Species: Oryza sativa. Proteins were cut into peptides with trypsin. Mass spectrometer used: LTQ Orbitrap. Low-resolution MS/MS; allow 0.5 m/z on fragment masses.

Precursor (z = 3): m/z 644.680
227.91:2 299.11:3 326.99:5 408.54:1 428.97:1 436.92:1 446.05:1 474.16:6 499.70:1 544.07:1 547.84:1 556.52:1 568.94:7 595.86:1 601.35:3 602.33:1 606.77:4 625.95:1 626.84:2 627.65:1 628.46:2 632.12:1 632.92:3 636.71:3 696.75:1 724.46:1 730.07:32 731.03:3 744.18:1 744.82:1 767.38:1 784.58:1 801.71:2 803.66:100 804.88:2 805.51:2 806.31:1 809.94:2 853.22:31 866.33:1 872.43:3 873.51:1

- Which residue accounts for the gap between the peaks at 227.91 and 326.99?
  They sit 99.08 apart, and that matches valine (V) (residue mass 99.07).

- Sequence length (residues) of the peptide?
  It has 18 residues.

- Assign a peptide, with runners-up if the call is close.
  GGLVFWADTIGAPYIHSK
Confidence: 99%

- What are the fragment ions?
  * 227.91 = b3+
* 299.11 = a4+
* 326.99 = b4+
* 568.94 = y15+++
* 601.35 = y11++
* 606.77 = y16+++
* 636.71 = y12++
* 730.07 = y13++
* 803.66 = y14++
* 853.22 = y15++
* 872.43 = y8+
* 873.51 = y8+ isotope

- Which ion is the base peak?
  The peak at m/z 803.66 belongs to y14++, i.e. the last 14 residues (FWADTIGAPYIHSK), charge 2+.

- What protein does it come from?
  Peroxisomal fatty acid beta-oxidation multifunctional protein (MFP, Q8W1L6), residues 666 to 683 (other genes whose proteins hold it: 2).